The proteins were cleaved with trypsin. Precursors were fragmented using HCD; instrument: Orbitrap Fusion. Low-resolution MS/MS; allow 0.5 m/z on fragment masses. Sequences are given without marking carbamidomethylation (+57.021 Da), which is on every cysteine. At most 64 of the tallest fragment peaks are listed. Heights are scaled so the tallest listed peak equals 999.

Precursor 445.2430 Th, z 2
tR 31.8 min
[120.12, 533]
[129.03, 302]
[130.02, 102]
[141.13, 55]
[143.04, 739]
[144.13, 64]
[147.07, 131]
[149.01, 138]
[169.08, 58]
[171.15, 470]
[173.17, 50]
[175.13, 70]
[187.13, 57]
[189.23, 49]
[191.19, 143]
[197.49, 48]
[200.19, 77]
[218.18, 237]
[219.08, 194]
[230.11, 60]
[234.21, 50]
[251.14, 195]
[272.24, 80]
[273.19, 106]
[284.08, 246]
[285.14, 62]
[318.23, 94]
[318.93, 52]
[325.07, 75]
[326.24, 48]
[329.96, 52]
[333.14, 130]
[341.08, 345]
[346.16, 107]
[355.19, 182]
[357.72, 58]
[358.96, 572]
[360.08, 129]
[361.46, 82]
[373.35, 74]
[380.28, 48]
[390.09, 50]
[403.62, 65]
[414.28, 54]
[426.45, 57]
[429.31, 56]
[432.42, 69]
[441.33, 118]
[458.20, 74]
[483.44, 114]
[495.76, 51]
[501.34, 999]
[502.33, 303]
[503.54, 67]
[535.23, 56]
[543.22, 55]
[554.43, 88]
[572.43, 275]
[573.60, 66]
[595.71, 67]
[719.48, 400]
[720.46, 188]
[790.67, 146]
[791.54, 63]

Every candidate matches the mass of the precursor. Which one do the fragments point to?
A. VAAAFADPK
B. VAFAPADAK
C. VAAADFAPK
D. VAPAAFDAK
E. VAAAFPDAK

VAFAPADAK, choice B. Matched b and y fragment ions: 7 for A, 11 for B, 6 for C, 7 for D and 8 for E.

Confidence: 99%
Annotated peaks:
120.12  F immonium
129.03  y1-H2O
143.04  a2
147.07  y1
171.15  b2
200.19  y2-H2O
218.18  y2
251.14  y5(2+)
318.23  b3
333.14  y3
501.34  y5
502.33  y5+i
554.43  y6-H2O
572.43  y6
573.60  y6+i
719.48  y7
720.46  y7+i
790.67  y8
791.54  y8+i